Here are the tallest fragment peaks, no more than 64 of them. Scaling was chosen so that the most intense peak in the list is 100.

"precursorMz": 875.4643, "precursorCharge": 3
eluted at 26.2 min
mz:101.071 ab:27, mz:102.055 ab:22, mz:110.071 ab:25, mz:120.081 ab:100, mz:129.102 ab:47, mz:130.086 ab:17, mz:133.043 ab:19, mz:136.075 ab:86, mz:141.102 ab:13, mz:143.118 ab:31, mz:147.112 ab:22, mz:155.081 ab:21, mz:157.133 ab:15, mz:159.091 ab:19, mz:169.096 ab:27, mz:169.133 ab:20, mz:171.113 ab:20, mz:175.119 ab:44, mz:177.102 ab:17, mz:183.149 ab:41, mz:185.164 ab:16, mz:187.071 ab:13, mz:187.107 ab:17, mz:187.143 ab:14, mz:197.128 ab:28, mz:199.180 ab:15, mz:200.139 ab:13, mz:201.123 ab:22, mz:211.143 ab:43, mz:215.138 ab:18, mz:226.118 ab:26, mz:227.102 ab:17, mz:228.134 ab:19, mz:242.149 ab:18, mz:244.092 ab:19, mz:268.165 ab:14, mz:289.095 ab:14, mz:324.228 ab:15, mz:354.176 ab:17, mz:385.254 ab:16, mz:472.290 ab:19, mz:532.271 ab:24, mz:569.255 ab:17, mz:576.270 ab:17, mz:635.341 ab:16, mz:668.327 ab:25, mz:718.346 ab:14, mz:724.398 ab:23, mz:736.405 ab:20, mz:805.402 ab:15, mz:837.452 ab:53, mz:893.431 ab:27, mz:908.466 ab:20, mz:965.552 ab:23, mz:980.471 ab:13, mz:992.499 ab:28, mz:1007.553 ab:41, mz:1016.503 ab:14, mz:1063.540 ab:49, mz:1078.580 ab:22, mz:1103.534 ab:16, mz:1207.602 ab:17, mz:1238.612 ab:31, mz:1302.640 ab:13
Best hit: VPENLDPAGVAPLLC[Carbamidomethyl]AGITTYSPLR 0.99
Mods: carbamidomethylation on C15; Chemical formula: C117H190N30O36S; Precursor error: +1.2 ppm; Bonds covered: 14 of 24; Residues the ladder does not order: V1-P2, E3-D6, P7-G9, P12-L14, G17-I18, P23-L24
Fragment ions: y1 (175.119); y3 (385.254); y4 (472.290); y5 (635.341); y6 (736.405); y7 (837.452); y9 (1007.553); y10 (1078.580); y11 (1238.612); b2 (197.128); b6 (668.327); b9 (893.431); b10 (992.499); b11 (1063.540); y4-NH3++ (228.134); y13-NH3++ (724.398); a2 (169.133); internal PAG (226.118); internal AGI (242.149); internal VAP (268.165); internal C[Carbamidomethyl]AG (289.095); internal PLL (324.228); internal PENLD (569.255); imm(E) (102.055); imm(C(cam)) (133.043); imm(Y) (136.075)

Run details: Digest: trypsin. Fragmentation by HCD; spectra measured on Q Exactive HF.